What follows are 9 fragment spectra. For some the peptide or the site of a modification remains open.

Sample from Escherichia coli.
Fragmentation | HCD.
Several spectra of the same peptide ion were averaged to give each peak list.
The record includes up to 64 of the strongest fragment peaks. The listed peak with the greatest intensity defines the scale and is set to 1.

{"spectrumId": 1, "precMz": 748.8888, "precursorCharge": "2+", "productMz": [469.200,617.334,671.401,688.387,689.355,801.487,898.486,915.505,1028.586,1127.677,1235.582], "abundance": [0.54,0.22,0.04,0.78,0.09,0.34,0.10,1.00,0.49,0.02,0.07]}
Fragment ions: 617.33 y5, 688.39 y6 +A, 801.49 y7 +I, 915.51 y8 +N, 1028.59 y9 +I, 1127.68 y10 +V, 469.20 b4, 1235.58 b11, 898.49 y8-NH3
Candidate peptides:
1. Q[Gln->pyro-Glu]EEVINIANIQSR (99%)
Theoretical neutral mass: 1495.7631 Da | Cleavages seen: 7 of 12 | Protein's organism: Escherichia coli

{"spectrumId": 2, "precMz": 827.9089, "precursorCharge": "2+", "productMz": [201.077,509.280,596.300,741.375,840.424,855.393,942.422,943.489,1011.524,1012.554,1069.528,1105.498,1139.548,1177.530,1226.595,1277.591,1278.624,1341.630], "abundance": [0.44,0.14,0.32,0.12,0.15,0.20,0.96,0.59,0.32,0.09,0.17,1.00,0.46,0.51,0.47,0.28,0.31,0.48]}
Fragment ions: 509.28 y4, 596.30 y5 +S, 840.42 y7 +IM, 1011.52 y9 +GN, 1139.55 y11 +AG, 1226.60 y12 +S, 1341.63 y13 +D
Candidate peptides:
1. ISLDSAGGNIMSNFTK (90%)
Theoretical neutral mass: 1653.8032 Da | Cleavages seen: 7 of 15 | Protein's organism: Escherichia coli

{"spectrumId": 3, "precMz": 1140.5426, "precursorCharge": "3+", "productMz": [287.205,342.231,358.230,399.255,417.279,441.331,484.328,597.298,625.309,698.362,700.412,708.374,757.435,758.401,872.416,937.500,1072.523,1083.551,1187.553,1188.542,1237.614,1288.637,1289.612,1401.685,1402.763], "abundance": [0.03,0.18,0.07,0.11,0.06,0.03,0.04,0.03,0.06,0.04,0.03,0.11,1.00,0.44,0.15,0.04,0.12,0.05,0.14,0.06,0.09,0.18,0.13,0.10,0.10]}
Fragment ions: 872.42 y7, 1072.52 y9 +SL, 1187.55 y10 +D, 1288.64 y11 +T, 1401.69 y12 +L, 1237.61 b12, 1188.54 y10 iso1
Candidate peptides:
1. ILDAVPAGHDFTPLM[Oxidation]TC[Carbamidomethyl]YLTDSLDPNELER (60%)

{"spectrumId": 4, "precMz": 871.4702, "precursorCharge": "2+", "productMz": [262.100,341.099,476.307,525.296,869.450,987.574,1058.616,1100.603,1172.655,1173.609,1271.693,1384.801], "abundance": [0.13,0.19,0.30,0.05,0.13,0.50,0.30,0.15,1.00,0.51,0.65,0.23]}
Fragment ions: 987.57 y9, 1058.62 y10 +A, 1172.66 y11 +N, 1384.80 y13 +LV
Candidate peptides:
1. DNQLVNAGDLLLTIDK (90%)
Theoretical neutral mass: 1740.9258 Da | Cleavages seen: 4 of 15 | Protein's organism: Escherichia coli

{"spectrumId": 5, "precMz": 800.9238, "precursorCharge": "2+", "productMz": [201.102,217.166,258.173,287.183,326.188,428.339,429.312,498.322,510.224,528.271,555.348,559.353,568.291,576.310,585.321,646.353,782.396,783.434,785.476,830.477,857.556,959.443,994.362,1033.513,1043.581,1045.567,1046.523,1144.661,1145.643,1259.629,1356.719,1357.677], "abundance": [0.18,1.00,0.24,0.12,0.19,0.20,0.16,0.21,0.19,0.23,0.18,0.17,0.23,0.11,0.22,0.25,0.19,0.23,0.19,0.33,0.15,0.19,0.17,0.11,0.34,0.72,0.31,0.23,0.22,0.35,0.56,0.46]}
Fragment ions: 646.35 y5, 830.48 y7 +AL, 1045.57 y9 +SQ, 1144.66 y10 +V, 1356.72 y12 +PD
Candidate peptides:
1. MIPDVSQALAWLEK (90%)
Theoretical neutral mass: 1599.8331 Da | Cleavages seen: 5 of 13 | Protein's organism: Escherichia coli

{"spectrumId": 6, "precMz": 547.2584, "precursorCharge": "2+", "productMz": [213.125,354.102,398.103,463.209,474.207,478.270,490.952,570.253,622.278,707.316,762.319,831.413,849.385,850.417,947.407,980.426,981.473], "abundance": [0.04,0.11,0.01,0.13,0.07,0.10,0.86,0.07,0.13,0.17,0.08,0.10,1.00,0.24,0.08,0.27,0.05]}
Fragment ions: 849.39 y7, 980.43 y8 +M, 947.41 b8, 474.21 b8^2
Candidate peptides:
1. LMSEHHPDK (90%)
Theoretical neutral mass: 1092.5022 Da | Cleavages seen: 3 of 8 | Protein's organism: Escherichia coli

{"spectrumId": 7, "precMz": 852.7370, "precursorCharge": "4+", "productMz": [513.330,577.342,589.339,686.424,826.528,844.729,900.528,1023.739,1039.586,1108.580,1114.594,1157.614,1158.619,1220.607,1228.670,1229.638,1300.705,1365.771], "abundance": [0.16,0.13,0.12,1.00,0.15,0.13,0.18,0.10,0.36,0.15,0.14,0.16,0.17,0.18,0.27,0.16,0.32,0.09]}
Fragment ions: 589.34 y5, 900.53 y8 +TLP, 1157.61 y10 +QE, 1228.67 y11 +A, 1039.59 b12, 1365.77 b15 +LNV, 1158.62 y10 iso1
Candidate peptides:
1. LGSAALTATGPVLNVLPLGIHIAAQETLPELATR (60%)

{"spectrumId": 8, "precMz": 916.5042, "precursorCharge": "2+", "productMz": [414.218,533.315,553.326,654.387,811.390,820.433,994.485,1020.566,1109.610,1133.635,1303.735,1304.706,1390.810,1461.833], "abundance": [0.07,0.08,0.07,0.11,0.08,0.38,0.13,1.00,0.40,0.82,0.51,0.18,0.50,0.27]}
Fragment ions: 533.32 y5, 820.43 y8 +TDA, 1020.57 y10 +TV, 1133.64 y11 +I, 1303.74 y13 +GL, 1390.81 y14 +S, 1461.83 y15 +A
Candidate peptides:
1. LEQASGLITVTDATTLAK (90%)
Theoretical neutral mass: 1830.9939 Da | Cleavages seen: 7 of 17 | Protein's organism: Escherichia coli

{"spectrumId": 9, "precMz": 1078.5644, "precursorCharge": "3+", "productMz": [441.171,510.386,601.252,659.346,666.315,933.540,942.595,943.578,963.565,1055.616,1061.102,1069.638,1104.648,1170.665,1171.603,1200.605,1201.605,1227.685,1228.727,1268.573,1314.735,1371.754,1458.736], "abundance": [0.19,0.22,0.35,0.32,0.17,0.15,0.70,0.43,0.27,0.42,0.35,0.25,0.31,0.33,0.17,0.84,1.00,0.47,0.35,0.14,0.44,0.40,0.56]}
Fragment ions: 942.60 y9, 1055.62 y10 +L, 1170.67 y11 +D, 1227.69 y12 +G, 1314.74 y13 +S, 1371.75 y14 +G, 1458.74 y15 +S, 1200.61 b12-H2O, 1201.61 b12-NH3
Candidate peptides:
1. ALTELSTNAGYPITETLSGSGDLGQVLVDAIK (60%)